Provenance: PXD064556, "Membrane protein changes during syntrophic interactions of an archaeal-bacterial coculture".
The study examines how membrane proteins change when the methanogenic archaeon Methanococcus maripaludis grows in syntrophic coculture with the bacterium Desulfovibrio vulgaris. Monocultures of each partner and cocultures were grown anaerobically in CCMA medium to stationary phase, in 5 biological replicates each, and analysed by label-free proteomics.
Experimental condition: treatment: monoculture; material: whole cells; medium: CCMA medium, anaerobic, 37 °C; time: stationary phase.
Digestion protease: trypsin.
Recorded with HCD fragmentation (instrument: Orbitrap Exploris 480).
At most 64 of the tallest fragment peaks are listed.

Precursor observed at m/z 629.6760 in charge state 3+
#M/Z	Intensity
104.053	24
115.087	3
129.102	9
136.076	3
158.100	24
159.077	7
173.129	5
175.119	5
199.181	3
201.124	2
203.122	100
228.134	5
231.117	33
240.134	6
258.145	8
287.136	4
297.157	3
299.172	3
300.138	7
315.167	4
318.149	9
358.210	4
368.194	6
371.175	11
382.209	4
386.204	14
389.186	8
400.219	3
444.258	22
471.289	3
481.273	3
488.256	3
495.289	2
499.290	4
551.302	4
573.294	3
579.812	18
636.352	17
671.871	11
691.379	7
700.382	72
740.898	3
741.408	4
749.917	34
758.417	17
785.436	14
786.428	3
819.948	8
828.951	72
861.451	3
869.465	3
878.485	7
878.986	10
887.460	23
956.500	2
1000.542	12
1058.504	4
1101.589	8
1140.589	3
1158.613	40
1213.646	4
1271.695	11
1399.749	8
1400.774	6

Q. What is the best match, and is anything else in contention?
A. MVSAVGAIGTIEKGEPTAR (99%)

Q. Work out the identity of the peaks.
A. y1+ (175.119) | y4+ (444.258) | y5+ (573.294) | y7+ (758.417) | y10+ (1101.589) | y10++ (551.302) | y11+ (1158.613) | y11++ (579.812) | y12+ (1271.695) | y12++ (636.352) | y13++ (671.871) | y14+ (1399.749) | y14++ (700.382) | y15++ (749.917) | y16++ (785.436) | y17++ (828.951) | y18++ (878.485) | b2+ (231.117) | b3+ (318.149) | b4+ (389.186) | b5+ (488.256) | b10+ (887.460) | b11+ (1000.542) | y14-H2O++ (691.379) | y15-NH3++ (741.408) | y17-H2O++ (819.948) | b3-H2O+ (300.138) | b4-H2O+ (371.175) | a2+ (203.122) | internal SA (159.077) | internal AVG (228.134) | internal EK-H2O (240.134) | internal EK (258.145) | internal EKG-H2O (297.157) | internal AVGA (299.172) | internal EKG (315.167) | imm. M (104.053) | y18++ isotope (878.986)

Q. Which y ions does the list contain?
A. y1, y4, y5, y7, y10, y11, y12, y13, y14, y15, y16, y17 and y18.